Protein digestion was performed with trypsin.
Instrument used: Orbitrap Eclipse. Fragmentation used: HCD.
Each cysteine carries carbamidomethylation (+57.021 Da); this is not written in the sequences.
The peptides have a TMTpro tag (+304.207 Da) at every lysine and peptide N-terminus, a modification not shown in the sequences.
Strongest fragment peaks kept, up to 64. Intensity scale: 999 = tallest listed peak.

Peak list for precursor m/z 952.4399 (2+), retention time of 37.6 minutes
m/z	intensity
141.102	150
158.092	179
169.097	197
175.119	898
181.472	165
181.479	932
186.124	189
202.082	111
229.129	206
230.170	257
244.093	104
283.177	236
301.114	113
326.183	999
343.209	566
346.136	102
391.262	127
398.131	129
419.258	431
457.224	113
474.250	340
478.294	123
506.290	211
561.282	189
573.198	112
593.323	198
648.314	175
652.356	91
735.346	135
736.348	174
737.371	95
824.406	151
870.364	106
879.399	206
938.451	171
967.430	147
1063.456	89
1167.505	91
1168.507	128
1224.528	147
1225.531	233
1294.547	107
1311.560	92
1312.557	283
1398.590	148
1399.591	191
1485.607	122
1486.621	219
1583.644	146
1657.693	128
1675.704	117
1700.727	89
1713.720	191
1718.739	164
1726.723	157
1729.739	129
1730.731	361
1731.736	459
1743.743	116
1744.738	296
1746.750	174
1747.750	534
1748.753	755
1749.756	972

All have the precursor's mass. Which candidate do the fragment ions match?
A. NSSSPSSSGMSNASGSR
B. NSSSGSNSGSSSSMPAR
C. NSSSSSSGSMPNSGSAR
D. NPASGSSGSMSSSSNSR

NSSSGSNSGSSSSMPAR, option B. b and y ions that find a matching peak: 9 for A, 17 for B, 9 for C and 4 for D.

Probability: 99%
Identified fragments:
- 141.102: PA-CO internal
- 158.092: y1-NH3
- 169.097: PA internal
- 175.119: y1
- 202.082: SN internal
- 229.129: y2-NH3
- 326.183: y3-NH3
- 343.209: y3
- 346.136: SGSN internal
- 391.262: a1
- 419.258: b1
- 457.224: y4-NH3
- 474.250: y4
- 478.294: a2
- 506.290: b2
- 561.282: y5
- 593.323: b3
- 648.314: y6
- 735.346: y7
- 737.371: b5
- 824.406: b6
- 879.399: y9
- 938.451: b7
- 1063.456: y11-NH3
- 1167.505: y12
- 1168.507: y12 isotope
- 1224.528: y13
- 1311.560: y14
- 1398.590: y15
- 1399.591: y15 isotope